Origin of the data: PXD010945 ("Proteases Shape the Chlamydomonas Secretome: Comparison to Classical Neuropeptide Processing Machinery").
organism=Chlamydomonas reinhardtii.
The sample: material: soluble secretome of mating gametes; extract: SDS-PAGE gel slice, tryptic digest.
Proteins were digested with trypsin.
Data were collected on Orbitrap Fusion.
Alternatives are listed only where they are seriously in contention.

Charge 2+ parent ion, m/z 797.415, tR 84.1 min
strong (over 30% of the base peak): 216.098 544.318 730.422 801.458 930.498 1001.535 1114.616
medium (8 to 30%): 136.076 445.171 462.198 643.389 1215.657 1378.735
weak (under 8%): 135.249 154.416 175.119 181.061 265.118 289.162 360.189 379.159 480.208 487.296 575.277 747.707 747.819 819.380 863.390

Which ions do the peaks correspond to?
175.119 y1+ +R | 487.296 y5+ | 544.318 y6+ +G | 643.389 y7+ +V | 730.422 y8+ +S | 801.458 y9+ +A | 930.498 y10+ +E | 1001.535 y11+ +A | 1114.616 y12+ +L | 1215.657 y13+ +T | 1378.735 y14+ +Y | 216.098 b2+ +SQ | 379.159 b3+ +Y | 480.208 b4+ +T | 462.198 b4-H2O+ | 575.277 b5-H2O+ | 265.118 int YT | 136.076 Y immonium

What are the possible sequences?
SQYTLAEASVGGAIAR, secure, 99%

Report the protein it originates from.
Uncharacterized protein (CHLRE_12g513950v5, A8JHB2), residues 292 to 307.

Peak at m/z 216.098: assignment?
At m/z 216.098 the ion is b2+, which denotes the first 2 residues (SQ), charge 1+.

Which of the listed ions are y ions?
y1, y5, y6, y7, y8, y9, y10, y11, y12, y13 and y14.

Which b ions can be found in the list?
b2, b3 and b4.